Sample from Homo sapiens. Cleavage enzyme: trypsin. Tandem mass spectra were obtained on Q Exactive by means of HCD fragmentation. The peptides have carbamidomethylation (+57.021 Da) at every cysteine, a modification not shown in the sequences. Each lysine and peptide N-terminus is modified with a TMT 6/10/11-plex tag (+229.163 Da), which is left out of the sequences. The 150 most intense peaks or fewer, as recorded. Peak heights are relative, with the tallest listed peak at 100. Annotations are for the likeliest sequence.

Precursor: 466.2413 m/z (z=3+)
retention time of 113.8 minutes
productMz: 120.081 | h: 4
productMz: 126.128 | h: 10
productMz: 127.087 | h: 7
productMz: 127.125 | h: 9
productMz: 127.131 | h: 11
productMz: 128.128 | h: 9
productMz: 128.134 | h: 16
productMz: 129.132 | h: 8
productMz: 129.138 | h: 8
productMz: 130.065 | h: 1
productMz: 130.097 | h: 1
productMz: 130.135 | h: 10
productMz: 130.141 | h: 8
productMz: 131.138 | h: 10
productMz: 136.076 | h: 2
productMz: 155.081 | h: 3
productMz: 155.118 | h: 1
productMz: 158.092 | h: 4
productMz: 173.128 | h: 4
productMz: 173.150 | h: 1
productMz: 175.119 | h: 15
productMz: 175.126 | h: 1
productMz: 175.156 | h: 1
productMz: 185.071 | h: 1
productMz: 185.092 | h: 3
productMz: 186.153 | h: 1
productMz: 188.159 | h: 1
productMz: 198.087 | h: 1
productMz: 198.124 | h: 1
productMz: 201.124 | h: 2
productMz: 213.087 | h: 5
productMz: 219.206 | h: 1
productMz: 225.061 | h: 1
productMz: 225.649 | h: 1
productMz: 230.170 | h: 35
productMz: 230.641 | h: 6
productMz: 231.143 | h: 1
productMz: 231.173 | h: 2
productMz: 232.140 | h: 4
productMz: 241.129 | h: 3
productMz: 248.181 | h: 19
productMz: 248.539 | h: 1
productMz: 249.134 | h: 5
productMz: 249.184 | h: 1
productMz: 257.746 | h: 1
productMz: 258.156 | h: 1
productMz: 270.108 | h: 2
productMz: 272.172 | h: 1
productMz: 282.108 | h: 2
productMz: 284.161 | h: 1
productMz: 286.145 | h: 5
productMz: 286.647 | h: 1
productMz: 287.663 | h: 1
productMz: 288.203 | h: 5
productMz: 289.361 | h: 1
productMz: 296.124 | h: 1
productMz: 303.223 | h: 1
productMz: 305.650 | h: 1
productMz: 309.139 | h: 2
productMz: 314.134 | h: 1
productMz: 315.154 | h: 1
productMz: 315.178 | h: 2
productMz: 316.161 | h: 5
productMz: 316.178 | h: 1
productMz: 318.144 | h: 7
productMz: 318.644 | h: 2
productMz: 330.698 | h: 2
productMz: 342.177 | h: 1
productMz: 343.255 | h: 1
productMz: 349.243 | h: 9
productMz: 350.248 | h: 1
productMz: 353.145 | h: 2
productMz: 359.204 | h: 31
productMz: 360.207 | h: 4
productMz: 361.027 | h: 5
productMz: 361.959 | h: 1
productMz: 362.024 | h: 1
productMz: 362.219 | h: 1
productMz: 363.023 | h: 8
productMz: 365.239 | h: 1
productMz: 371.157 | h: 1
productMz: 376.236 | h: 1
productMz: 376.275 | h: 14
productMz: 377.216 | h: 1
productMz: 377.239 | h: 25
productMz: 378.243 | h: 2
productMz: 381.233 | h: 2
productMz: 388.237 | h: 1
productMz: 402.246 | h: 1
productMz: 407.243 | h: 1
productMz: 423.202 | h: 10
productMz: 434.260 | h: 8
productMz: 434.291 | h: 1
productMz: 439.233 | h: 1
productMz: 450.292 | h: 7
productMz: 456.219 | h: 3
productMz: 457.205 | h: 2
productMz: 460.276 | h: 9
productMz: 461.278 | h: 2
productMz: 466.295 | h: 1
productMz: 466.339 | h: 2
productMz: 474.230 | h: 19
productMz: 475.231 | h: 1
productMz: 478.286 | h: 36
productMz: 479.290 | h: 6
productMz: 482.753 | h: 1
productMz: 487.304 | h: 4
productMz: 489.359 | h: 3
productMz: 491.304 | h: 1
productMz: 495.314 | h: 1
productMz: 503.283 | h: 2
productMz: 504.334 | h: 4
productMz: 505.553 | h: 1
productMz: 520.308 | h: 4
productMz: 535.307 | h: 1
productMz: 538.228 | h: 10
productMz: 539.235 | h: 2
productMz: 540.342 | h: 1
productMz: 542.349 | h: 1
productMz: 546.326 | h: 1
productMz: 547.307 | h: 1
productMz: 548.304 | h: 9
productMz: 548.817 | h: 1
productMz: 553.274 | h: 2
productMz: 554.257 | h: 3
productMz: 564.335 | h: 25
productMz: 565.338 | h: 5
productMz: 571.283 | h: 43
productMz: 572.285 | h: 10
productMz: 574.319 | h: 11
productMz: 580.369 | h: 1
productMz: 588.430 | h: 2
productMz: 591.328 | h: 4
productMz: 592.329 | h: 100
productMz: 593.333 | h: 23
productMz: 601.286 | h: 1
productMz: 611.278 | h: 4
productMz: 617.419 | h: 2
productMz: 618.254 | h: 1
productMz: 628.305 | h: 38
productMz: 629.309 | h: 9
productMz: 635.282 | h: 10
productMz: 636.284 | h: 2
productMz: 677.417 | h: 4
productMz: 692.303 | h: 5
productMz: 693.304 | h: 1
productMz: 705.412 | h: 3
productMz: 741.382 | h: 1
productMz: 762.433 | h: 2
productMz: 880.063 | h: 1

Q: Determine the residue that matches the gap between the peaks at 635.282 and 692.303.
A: It works out to 57.021, which fits glycine (G) (residue mass 57.021).

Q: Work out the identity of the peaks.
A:
- 120.08: immonium F
- 126.13: reporter
- 127.09: int GP-CO
- 127.13: reporter
- 127.13: reporter
- 128.13: reporter
- 128.13: reporter
- 129.13: reporter
- 129.14: reporter
- 130.14: reporter
- 130.14: reporter
- 131.14: reporter
- 155.08: int GP
- 158.09: y1-NH3
- 175.12: y1
- 185.09: int PD-CO
- 213.09: int PD
- 230.17: tag ion
- 231.17: tag ion iso1
- 258.16: y2-CH4SO
- 270.11: int GPD
- 286.15: y5-CH4SO 2+
- 286.65: y5-CH4SO 2+ iso1
- 296.12: int PDT-H2O
- 309.14: y5-H2O 2+
- 314.13: int PDT
- 318.14: y5 2+
- 318.64: y5 2+ iso1
- 349.24: a1
- 350.25: a1 iso1
- 359.20: y3-CH4SO
- 360.21: y3-CH4SO iso1
- 371.16: int GPDT
- 377.24: b1
- 378.24: b1 iso1
- 423.20: y3
- 450.29: a2
- 460.28: b2-H2O
- 461.28: b2-H2O iso1
- 474.23: y4-CH4SO
- 475.23: y4-CH4SO iso1
- 478.29: b2
- 479.29: b2 iso1
- 538.23: y4
- 539.24: y4 iso1
- 564.34: a3
- 565.34: a3 iso1
- 571.28: y5-CH4SO
- 572.29: y5-CH4SO iso1
- 574.32: b3-H2O
- 592.33: b3
- 593.33: b3 iso1
- 618.25: y5-NH3
- 628.31: y6-CH4SO
- 629.31: y6-CH4SO iso1
- 635.28: y5
- 636.28: y5 iso1
- 677.42: a4
- 692.30: y6
- 693.30: y6 iso1
- 705.41: b4
- 762.43: b5

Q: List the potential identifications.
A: FTNIGPDTM(+15.99)R 0.99

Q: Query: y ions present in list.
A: y1, y3, y4, y5 and y6.

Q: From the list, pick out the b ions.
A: b1, b2, b3, b4 and b5.